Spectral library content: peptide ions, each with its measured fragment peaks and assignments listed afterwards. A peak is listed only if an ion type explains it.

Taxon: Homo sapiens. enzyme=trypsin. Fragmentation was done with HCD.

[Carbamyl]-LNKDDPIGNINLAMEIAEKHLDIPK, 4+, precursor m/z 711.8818
129.102=30 "a1"
147.112=9 "y1"
157.097=7 "b1"
172.071=9 "internal GN"
200.139=22 "internal NI-CO"
226.154=14 "y2-H2O"
228.134=30 "internal NI"
244.165=100 "y2"
261.090=8 "internal ME"
285.155=6 "internal IGN"
299.170=18 "internal NLA"
332.126=10 "internal AME"
357.248=16 "y3"
363.673=9 "b6 2+"
382.208=6 "b3-NH3"
399.197=5 "internal GNIN"
445.210=7 "internal LAME"
472.273=7 "y4"
473.197=8 "internal NKDD"
479.259=8 "internal HLDI"
514.260=8 "b4"
585.359=6 "y5"
612.259=8 "b5-NH3"
629.287=76 "b5"
646.864=9 "y11 2+"
722.418=12 "y6"
726.340=28 "b6"
747.900=22 "y13 2+"
804.445=9 "y14 2+"
822.395=6 "b7-NH3"
839.426=10 "b7"
850.512=10 "y7"
861.466=13 "y15 2+"
896.445=11 "b8"
979.551=9 "y8"
993.461=9 "b9-NH3"
1010.487=16 "b9"
1050.590=23 "y9"
1163.672=10 "y10"
1292.720=11 "y11"
1423.755=11 "y12"
1494.791=12 "y13"
Match probability: 99%

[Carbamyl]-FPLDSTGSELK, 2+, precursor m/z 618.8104
120.081=48 "imm(F)"
129.102=29 "y1-H2O"
130.086=18 "y1-NH3"
147.113=36 "y1"
163.086=18 "a1"
183.149=84 "internal PL-CO"
191.081=12 "b1"
211.144=17 "internal PL"
229.118=6 "internal LD"
243.133=14 "internal EL"
258.144=8 "y5-H2O 2+"
260.197=25 "y2"
288.133=14 "b2"
326.171=31 "internal PLD"
330.165=6 "internal SEL"
371.228=12 "y3-H2O"
375.151=6 "internal TGSE"
413.202=11 "internal PLDS"
523.771=14 "y10 2+"
533.292=18 "y5"
634.338=14 "y6"
721.371=42 "y7"
818.391=9 "y8-H2O"
819.376=6 "y8-NH3"
836.398=100 "y8"
949.483=69 "y9"
1046.538=18 "y10"
Match probability: 99%